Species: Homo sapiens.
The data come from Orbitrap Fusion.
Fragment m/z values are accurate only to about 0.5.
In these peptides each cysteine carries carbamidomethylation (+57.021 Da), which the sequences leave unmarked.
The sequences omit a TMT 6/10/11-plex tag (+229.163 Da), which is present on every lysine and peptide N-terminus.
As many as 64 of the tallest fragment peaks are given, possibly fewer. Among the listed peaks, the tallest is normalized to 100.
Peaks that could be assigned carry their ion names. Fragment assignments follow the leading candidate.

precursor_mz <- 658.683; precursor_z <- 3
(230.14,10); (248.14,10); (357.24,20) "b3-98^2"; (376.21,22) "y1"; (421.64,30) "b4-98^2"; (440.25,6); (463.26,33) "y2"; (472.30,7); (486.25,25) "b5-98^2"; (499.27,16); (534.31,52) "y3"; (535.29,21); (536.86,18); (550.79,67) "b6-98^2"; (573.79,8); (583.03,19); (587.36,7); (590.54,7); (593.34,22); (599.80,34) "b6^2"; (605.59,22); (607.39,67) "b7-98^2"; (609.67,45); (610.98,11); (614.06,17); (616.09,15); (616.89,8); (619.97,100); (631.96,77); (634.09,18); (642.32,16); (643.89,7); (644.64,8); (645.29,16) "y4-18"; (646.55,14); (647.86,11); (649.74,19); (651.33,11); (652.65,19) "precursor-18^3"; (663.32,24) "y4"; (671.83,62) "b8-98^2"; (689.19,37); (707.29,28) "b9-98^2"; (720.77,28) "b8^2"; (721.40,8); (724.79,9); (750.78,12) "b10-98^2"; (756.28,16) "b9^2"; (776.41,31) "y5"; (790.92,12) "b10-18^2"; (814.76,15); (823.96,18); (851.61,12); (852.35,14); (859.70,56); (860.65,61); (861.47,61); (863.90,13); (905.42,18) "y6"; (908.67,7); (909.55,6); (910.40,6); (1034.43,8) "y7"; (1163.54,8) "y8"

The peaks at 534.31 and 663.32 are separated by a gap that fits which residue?
Between the peaks lies a gap of 129.01, matching glutamate (E), for which the residue mass is 129.04.

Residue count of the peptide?
The peptide has 11 residues.

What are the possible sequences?
GKS(+79.97)EEELEASK - confident

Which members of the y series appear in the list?
y1, y2, y3, y4, y5, y6, y7 and y8.

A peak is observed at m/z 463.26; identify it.
m/z 463.26 corresponds to y2, i.e. the last 2 residues (SK), charge 1+.

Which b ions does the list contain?
b6, b8 and b9.